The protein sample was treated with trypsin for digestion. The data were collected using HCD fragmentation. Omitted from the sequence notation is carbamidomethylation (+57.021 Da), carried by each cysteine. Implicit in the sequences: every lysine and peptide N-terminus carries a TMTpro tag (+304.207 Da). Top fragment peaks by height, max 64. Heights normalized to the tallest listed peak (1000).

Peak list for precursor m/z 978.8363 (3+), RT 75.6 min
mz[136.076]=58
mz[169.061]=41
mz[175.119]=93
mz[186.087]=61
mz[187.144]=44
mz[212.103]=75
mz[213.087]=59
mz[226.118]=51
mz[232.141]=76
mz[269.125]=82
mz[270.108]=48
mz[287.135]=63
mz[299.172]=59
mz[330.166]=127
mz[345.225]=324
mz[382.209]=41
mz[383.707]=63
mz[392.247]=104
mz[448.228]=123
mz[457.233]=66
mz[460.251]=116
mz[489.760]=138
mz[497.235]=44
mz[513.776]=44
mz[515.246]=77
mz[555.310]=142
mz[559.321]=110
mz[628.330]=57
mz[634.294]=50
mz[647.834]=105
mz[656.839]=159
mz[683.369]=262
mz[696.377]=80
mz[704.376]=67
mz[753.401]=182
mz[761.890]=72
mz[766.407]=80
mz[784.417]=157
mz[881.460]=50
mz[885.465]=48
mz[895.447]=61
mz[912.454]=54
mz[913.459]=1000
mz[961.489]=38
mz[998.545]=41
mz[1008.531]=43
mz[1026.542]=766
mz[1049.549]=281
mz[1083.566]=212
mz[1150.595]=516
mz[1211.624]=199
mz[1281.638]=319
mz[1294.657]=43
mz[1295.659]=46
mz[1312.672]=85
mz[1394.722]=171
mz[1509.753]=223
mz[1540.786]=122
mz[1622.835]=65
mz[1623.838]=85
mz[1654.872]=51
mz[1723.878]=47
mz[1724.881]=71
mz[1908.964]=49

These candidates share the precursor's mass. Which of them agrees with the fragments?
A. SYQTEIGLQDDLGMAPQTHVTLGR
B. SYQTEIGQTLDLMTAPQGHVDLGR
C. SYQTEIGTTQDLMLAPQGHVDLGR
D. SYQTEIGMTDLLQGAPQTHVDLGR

B. The matched b and y ions number 13 for A, 27 for B, 19 for C and 16 for D.

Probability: 99%
Peak assignments: 913.46 b5, 1026.54 b6, 1150.60 y11, 345.23 y3, 1281.64 y12, 1049.55 y10, 683.37 b3, 1509.75 y14, 1083.57 b7, 1211.62 b8, 753.40 y7, 1394.72 y13, 784.42 b4, 555.31 b2, 489.76 y9^2, 330.17 int. TLD, 1540.79 b11, 460.25 y4, 559.32 y5, 392.25 b1, 175.12 y1, 1623.84 y15 isotope, 1312.67 b9, 269.13 int. GQT-18, 696.38 y6, 766.41 b4-18, 232.14 y2, 1724.88 y16 isotope, 1622.84 y15, 287.14 int. GQT, 186.09 int. GQ, 895.45 b5-18, 299.17 int. IGQ, 136.08 immonium Y, 226.12 int. PQ, 881.46 y8, 634.29 int. PQGHVD, 1908.96 y18, 885.47 a5, 1723.88 y16, 1295.66 b9-18 isotope, 1294.66 b9-18, 1008.53 b6-18, 998.55 a6, 961.49 y9-17